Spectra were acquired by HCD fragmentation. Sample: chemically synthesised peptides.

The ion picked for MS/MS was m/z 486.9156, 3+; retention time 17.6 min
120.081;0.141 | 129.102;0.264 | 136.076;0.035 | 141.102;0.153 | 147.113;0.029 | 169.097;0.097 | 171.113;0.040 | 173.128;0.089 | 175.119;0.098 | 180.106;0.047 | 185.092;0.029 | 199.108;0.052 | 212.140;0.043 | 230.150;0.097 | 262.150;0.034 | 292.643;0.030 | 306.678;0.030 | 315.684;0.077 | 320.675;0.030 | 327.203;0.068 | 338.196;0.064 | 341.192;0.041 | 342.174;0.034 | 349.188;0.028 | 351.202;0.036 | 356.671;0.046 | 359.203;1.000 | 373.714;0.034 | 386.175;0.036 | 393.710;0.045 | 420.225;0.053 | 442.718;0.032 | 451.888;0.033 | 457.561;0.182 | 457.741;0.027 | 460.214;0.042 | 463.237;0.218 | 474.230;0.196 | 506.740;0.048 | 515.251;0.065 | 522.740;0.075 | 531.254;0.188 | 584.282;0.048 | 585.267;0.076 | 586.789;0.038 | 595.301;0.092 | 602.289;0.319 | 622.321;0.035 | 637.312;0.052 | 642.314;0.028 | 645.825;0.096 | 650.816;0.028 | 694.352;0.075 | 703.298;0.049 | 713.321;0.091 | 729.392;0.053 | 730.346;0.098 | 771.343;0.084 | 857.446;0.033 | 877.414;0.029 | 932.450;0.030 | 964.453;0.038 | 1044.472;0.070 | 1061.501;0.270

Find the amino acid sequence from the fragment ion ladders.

The 3+ precursor at m/z 486.9156 corresponds to a neutral mass of 1457.725 Da.

y-ion series, C-terminus onward, starting at 19.018 (water plus a proton):
y1 175.119: +156.101 = R
y2 262.150: +87.031 = S
y3 359.203: +97.053 = P
y4 474.230: +115.027 = D
y5 602.289: +128.059 = Q
y6 730.346: +128.057 = Q
y7 877.414: +147.068 = F
y8 964.453: +87.039 = S
y9 1061.501: +97.048 = P
How far from the last y ion to MH+? 397.23 = an open gap

Here is the b series, read from the N-terminus and starting from a proton (1.007):
b2 169.097: +168.090 = a gap that may be A + P (this step gives no order)
b? 729.392: +560.295 = an open gap
b? 857.446: +128.054 = Q

From b 169.097, y 1061.501 and the neutral mass: 229.14 = a gap that may be K + T (this step gives no order)

From these steps alone: [168.090][229.14]PSFQQDPSR.

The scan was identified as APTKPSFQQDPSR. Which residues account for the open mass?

The gap of 168.090 is AP, calculated 168.090.
The gap of 229.14 is TK, calculated 229.143.
Its calculated mass is 1457.726 Da, and the precursor gives 1457.725.

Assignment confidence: very high, 99%
Peak labels: 120.08 [imm F] | 141.10 [a2] | 169.10 [b2] | 171.11 [int. PT-CO] | 175.12 [y1] | 180.11 [y3++] | 185.09 [int. PS] | 199.11 [int. PT] | 212.14 [int. TK-H2O] | 230.15 [int. TK] | 262.15 [y2] | 292.64 [y5-H2O++] | 327.20 [int. PTK] | 341.19 [y3-H2O] | 342.17 [y3-NH3] | 356.67 [y6-H2O++] | 359.20 [y3] | 420.23 [b8-H2O++] | 463.24 [y12+++] | 474.23 [y4] | 522.74 [y9-NH3++] | 531.25 [y9++] | 584.28 [y5-H2O] | 585.27 [y5-NH3] | 586.79 [y10-NH3++] | 595.30 [y10++] | 602.29 [y5] | 637.31 [y11-NH3++] | 645.83 [y11++] | 694.35 [y12++] | 713.32 [y6-NH3] | 729.39 [b7] | 730.35 [y6] | 857.45 [b8] | 877.41 [y7] | 964.45 [y8] | 1044.47 [y9-NH3] | 1061.50 [y9]